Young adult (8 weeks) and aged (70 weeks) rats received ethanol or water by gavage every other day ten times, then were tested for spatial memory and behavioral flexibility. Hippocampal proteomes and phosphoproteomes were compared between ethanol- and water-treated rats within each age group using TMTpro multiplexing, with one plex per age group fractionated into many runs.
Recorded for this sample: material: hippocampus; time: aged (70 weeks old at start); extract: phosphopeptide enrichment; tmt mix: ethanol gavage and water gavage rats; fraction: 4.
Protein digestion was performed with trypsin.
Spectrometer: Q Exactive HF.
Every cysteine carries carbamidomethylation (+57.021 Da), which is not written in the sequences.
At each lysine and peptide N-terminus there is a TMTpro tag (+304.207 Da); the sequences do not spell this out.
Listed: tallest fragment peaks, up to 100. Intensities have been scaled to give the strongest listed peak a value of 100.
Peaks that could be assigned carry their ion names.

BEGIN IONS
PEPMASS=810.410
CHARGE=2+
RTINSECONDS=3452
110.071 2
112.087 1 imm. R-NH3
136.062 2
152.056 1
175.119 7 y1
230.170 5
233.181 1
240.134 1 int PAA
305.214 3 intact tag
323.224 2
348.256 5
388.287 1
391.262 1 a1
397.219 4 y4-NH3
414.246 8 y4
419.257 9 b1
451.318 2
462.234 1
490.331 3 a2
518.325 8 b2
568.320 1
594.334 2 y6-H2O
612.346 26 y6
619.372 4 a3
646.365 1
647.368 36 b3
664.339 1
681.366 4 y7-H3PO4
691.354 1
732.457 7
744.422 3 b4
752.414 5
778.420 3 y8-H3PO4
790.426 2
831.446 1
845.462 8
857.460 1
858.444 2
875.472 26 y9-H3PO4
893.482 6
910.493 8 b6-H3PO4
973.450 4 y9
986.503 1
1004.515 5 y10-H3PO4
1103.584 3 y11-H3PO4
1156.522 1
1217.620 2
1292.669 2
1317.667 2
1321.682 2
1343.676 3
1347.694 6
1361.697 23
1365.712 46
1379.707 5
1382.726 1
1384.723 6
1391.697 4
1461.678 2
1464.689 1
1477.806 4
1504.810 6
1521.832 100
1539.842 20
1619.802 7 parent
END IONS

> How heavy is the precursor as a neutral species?
1618.805 Da, the result of (m/z minus 1.00728) times 2.

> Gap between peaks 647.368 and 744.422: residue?
gap=97.054; residue=proline (P); residue mass=97.053

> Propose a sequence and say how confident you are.
NVEPPS(+79.97)PTPAAR
Match confidence: very strong